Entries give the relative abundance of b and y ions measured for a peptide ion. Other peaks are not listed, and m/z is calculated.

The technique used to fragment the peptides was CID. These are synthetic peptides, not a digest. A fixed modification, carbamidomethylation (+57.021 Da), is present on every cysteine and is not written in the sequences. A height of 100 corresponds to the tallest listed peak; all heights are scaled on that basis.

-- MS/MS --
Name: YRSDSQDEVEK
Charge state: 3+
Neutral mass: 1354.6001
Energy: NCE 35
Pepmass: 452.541
M/Z,int,label
147.113,6,y1
261.619,7,b4 2+
276.155,8,y2
305.135,25,b5 2+
310.150,12,y5 2+
320.172,6,b2
369.164,54,b6 2+
374.180,18,y6 2+
375.224,22,y3
407.204,1,b3
417.696,33,y7 2+
426.678,15,b7 2+
491.199,12,b8 2+
504.266,24,y4
518.725,3,y9 2+
522.231,19,b4
540.733,11,b9 2+
596.776,14,y10 2+
605.255,14,b10 2+
609.263,18,b5
619.293,100,y5
737.321,7,b6
747.352,8,y6
981.391,1,b8

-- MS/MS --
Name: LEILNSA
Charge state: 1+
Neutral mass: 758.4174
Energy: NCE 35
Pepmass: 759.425
M/Z,int,label
243.134,24,b2
291.130,6,y3
356.218,64,b3
404.214,19,y4
469.302,59,b4
517.298,24,y5
583.345,33,b5
646.341,2,y6
670.377,100,b6

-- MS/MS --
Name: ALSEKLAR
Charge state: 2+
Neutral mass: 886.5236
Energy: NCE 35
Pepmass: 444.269
M/Z,int,label
175.119,5,y1
185.128,12,b2
244.171,4,y4 2+
246.156,8,y2
272.160,5,b3
308.692,2,y5 2+
352.208,100,y6 2+
359.240,21,y3
401.203,3,b4
408.751,26,y7 2+
487.335,25,y4
529.298,2,b5
616.378,15,y5
642.382,3,b6
703.410,65,y6
713.419,3,b7

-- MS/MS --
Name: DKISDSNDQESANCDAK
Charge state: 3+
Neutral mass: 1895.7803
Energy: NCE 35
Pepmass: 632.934
M/Z,int,label
218.150,5,y2
244.129,10,b2
304.129,3,y5 2+
333.177,8,y3
339.647,6,y6 2+
357.213,12,b3
383.163,19,y7 2+
438.191,15,b8 2+
444.245,16,b4
447.685,10,y8 2+
493.208,37,y4
502.220,42,b9 2+
511.714,16,y9 2+
559.272,25,b5
566.741,50,b10 2+
569.227,13,y10 2+
607.250,73,y5
610.257,40,b11 2+
626.249,1,y11 2+
645.776,8,b12 2+
646.304,10,b6
669.765,13,y12 2+
678.288,45,y6
702.797,13,b13 2+
727.278,11,y13 2+
760.347,15,b7
765.320,100,y7
770.794,15,y14 2+
782.813,9,b14 2+
827.336,20,y15 2+
840.326,17,b15 2+
875.374,30,b8
891.384,1,y16 2+
894.362,40,y8
1003.433,12,b9
1022.421,3,y9
1132.475,11,b10
1219.507,1,b11
1290.544,1,b12

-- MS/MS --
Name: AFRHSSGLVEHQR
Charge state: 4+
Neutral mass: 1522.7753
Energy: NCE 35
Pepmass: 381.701
M/Z,int,label
147.417,8,y3 3+
175.119,16,y1
220.622,40,y3 2+
229.450,4,b6 3+
256.640,44,b4 2+
285.143,8,y4 2+
286.152,20,b8 3+
300.156,24,b5 2+
303.178,68,y2
309.167,4,y8 3+
334.677,24,y5 2+
338.177,28,y9 3+
343.672,12,b6 2+
362.189,16,b10 3+
372.183,36,b7 2+
375.214,100,b3
391.219,8,y6 2+
407.876,20,b11 3+
419.730,80,y7 2+
428.725,40,b8 2+
435.897,36,y11 3+
440.236,52,y3
450.562,24,b12 3+
463.246,36,y8 2+
478.259,36,b9 2+
484.920,32,y12 3+
506.762,52,y9 2+
512.273,32,b4
542.780,24,b10 2+
569.279,20,y4
668.347,8,y5

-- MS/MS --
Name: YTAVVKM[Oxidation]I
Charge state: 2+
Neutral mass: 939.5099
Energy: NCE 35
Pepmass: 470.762
M/Z,int,label
265.118,42,b2
279.137,7,y2
336.155,7,b3
338.707,3,y6 2+
389.231,4,y7 2+
405.215,11,b7 2+
407.232,35,y3
435.224,24,b4
506.301,49,y4
534.292,11,b5
605.369,28,y5
662.387,7,b6
676.406,100,y6
777.454,6,y7
809.423,11,b7

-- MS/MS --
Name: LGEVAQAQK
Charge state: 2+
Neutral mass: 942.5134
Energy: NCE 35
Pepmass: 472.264
M/Z,int,label
147.113,10,y1
171.113,21,b2
273.156,2,y5 2+
275.171,7,y2
300.155,37,b3
346.208,25,y3
387.211,11,y7 2+
399.224,36,b4
415.722,4,y8 2+
545.304,100,y5
598.320,14,b6
644.373,55,y6
669.357,6,b7
773.415,24,y7
797.415,21,b8
830.437,25,y8

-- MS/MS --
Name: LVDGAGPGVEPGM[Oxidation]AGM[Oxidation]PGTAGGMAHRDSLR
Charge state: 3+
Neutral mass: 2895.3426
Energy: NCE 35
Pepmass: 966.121
M/Z,int,label
328.187,2,b3
375.235,4,y3
392.215,1,y6 2+
456.245,4,b5
490.262,1,y4
493.253,2,y8 2+
513.267,5,b6
550.275,3,y10 2+
585.793,2,y11 2+
636.317,1,y12 2+
646.363,4,y5
664.828,2,y13 2+
667.341,3,b8
713.354,23,y14 2+
766.409,11,b9
783.422,4,y6
786.872,1,y15 2+
815.383,10,y16 2+
850.901,4,y17 2+
895.452,41,b10
924.419,3,y18 2+
952.930,4,y19 2+
985.500,2,y8
992.505,2,b11
1001.456,100,y20 2+
1042.521,1,y9
1065.978,66,y21 2+
1099.542,1,y10
1115.512,8,y22 2+
1126.001,2,b25 2+
1144.022,3,y23 2+
1170.580,1,y11
1192.549,73,y24 2+
1196.562,2,b13
1204.051,2,b26 2+
1221.060,62,y25 2+
1256.578,7,y26 2+
1261.565,10,b27 2+
1267.599,2,b14
1271.627,1,y12
1285.089,5,y27 2+
1328.649,2,y13
1342.602,18,y28 2+
1361.623,4,b29 2+
1471.656,2,b16
1629.758,1,y16

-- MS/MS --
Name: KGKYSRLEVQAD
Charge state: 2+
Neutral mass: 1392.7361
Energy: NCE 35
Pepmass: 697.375
M/Z,int,label
314.219,3,b3
333.140,3,y3
415.722,2,y7 2+
417.253,1,b7 2+
432.209,4,y4
459.238,2,y8 2+
481.775,4,b8 2+
531.309,6,b9 2+
540.770,3,y9 2+
561.251,2,y5
564.314,4,b5
595.338,88,b10 2+
604.817,10,y10 2+
630.857,100,b11 2+
633.328,33,y11 2+
674.336,8,y6
720.415,1,b6
833.499,6,b7
917.469,12,y8
962.542,17,b8
1061.610,23,b9
1080.532,22,y9
1208.627,4,y10
1265.648,10,y11

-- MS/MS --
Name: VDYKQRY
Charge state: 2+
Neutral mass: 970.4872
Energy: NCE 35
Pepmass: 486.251
M/Z,int,label
182.081,2,y1
215.103,2,b2
297.672,4,y4 2+
338.182,3,y2
378.166,2,b3
379.203,100,y5 2+
395.714,6,b6 2+
436.717,13,y6 2+
466.241,18,y3
594.336,7,y4
757.399,6,y5
872.426,1,y6

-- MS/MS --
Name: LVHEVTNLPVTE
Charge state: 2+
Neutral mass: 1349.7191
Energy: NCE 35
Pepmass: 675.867
M/Z,int,label
249.108,15,y2
445.229,62,y4
479.261,1,b4
502.282,3,b9 2+
551.816,10,b10 2+
558.313,7,y5
578.330,7,b5
602.340,37,b11 2+
773.404,6,y7
793.420,7,b7
906.504,100,b8
1003.557,2,b9
1102.625,32,b10
1203.673,2,b11

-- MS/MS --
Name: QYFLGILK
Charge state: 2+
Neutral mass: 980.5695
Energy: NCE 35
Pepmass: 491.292
M/Z,int,label
260.197,37,y2
292.129,4,b2
345.731,11,y6 2+
373.281,7,y3
430.302,100,y4
543.386,22,y5
690.455,26,y6

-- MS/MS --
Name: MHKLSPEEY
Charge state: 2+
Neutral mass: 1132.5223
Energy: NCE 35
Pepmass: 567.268
M/Z,int,label
182.081,5,y1
269.107,45,b2
311.124,5,y2
397.202,7,b3
412.210,4,b7 2+
433.219,2,y7 2+
440.166,2,y3
476.731,100,b8 2+
501.748,39,y8 2+
510.286,18,b4
537.219,59,y4
597.318,39,b5
624.251,16,y5
694.370,1,b6
737.335,6,y6
823.413,22,b7
865.430,58,y7
952.456,8,b8
1002.489,13,y8

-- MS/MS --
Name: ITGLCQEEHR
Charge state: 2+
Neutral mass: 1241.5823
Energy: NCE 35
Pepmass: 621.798
M/Z,int,label
175.119,1,y1
215.139,3,b2
272.160,5,b3
312.178,12,y2
385.245,3,b4
429.680,11,y6 2+
441.220,10,y3
486.222,9,y7 2+
514.733,100,y8 2+
534.743,2,b9 2+
545.275,4,b5
565.256,87,y9 2+
570.263,25,y4
673.334,3,b6
698.322,17,y5
802.376,3,b7
858.352,50,y6
931.419,5,b8
971.436,4,y7
1028.458,27,y8
1068.478,10,b9
1129.505,2,y9